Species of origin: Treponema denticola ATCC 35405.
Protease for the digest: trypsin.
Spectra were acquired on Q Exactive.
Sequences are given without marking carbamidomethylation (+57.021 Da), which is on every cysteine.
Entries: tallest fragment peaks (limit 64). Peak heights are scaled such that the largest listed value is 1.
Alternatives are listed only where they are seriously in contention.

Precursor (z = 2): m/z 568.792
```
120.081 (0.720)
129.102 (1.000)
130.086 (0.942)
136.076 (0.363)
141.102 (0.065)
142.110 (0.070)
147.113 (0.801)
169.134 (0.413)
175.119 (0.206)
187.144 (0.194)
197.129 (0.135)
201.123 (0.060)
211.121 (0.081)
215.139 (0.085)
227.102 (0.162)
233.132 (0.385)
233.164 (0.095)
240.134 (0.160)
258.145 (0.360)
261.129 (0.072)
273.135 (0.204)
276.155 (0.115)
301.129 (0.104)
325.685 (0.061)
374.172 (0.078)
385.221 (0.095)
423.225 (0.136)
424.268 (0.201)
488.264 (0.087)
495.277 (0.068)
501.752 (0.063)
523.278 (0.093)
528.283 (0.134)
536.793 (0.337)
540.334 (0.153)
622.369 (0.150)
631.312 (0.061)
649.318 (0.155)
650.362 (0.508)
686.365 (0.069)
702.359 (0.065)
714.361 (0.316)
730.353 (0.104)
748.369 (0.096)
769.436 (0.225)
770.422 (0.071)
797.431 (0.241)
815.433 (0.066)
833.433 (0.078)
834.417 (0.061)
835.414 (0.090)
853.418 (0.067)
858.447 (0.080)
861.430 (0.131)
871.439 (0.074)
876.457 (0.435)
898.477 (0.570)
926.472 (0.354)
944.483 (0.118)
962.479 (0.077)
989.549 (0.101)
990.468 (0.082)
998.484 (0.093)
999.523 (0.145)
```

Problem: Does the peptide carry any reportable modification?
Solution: Yes. The peptide carries the following: oxidation on M1.

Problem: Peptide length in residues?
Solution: A total of 9 residues.

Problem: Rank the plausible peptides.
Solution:
- M[Oxidation]LARPEFEK [99%]

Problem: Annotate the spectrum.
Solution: 129.102 y_1-H2O, 130.086 y_1-NH3, 147.113 y_1, 120.081 imm F, 650.362 b_6-CH4SO, 876.457 y_7, 233.132 a_2, 258.145 y_2-H2O, 926.472 b_8-CH4SO, 536.793 p-CH4SO^2, 714.361 b_6, 797.431 b_7-CH4SO, 424.268 b_4-CH4SO, 649.318 y_5, 423.225 y_3, 197.129 b_2-CH4SO, 861.430 b_7, 276.155 y_2, 989.549 y_8, 488.264 b_4, 990.468 b_8, 858.447 y_7-H2O, 374.172 internal PEF, 833.433 a_7, 962.479 a_8, 261.129 b_2, 686.365 a_6, 495.277 y_8^2, 631.312 y_5-H2O

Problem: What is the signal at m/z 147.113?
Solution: The signal at m/z 147.113 corresponds to y_1, namely the last residue (K), charge 1+.

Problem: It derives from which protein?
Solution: LysM domain protein (TDE_0018, Q73RR7), residues 134 to 142.

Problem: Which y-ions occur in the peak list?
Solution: y1, y2, y3, y5, y7 and y8.